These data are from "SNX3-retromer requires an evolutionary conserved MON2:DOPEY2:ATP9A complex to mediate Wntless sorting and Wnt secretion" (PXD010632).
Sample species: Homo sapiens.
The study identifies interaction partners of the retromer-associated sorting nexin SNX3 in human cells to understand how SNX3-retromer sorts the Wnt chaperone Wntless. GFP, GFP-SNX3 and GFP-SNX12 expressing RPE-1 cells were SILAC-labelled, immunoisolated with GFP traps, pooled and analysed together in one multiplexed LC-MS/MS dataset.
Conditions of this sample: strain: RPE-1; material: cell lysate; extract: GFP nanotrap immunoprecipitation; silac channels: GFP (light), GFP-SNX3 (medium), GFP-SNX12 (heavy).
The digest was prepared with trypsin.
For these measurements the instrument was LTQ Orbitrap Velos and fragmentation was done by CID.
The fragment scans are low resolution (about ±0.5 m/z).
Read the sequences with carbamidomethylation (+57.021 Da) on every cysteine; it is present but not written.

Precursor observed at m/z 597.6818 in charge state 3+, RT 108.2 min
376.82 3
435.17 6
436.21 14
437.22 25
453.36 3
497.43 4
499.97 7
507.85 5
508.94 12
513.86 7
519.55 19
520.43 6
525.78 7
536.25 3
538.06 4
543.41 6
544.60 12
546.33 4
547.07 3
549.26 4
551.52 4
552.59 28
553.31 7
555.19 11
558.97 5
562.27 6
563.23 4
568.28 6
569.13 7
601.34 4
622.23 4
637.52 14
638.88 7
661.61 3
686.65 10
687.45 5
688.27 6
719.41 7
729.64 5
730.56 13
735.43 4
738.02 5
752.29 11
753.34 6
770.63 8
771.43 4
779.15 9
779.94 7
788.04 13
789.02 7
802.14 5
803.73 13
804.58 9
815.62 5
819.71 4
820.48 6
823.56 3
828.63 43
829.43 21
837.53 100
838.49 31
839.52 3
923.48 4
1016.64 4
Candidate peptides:
1) SPFSVAVSPSLDLSK(+8)IK(+8) (about even)
Peaks accounted for:
376.82 3 none
435.17 6 none
436.21 14 none
437.22 25 b9++
453.36 3 none
497.43 4 none
499.97 7 none
507.85 5 none
508.94 12 y9++
513.86 7 none
519.55 19 none
520.43 6 none
525.78 7 none
536.25 3 none
538.06 4 none
543.41 6 none
544.60 12 none
546.33 4 none
547.07 3 none
549.26 4 none
551.52 4 none
552.59 28 y10++
553.31 7 none
555.19 11 none
558.97 5 none
562.27 6 none
563.23 4 none
568.28 6 none
569.13 7 none
601.34 4 none
622.23 4 none
637.52 14 y12++
638.88 7 none
661.61 3 none
686.65 10 none
687.45 5 none
688.27 6 b7
719.41 7 y6
729.64 5 none
730.56 13 y14++
735.43 4 none
738.02 5 none
752.29 11 none
753.34 6 none
770.63 8 none
771.43 4 none
779.15 9 none
779.94 7 none
788.04 13 none
789.02 7 none
802.14 5 none
803.73 13 y15++
804.58 9 none
815.62 5 none
819.71 4 none
820.48 6 none
823.56 3 none
828.63 43 none
829.43 21 none
837.53 100 none
838.49 31 none
839.52 3 none
923.48 4 none
1016.64 4 y9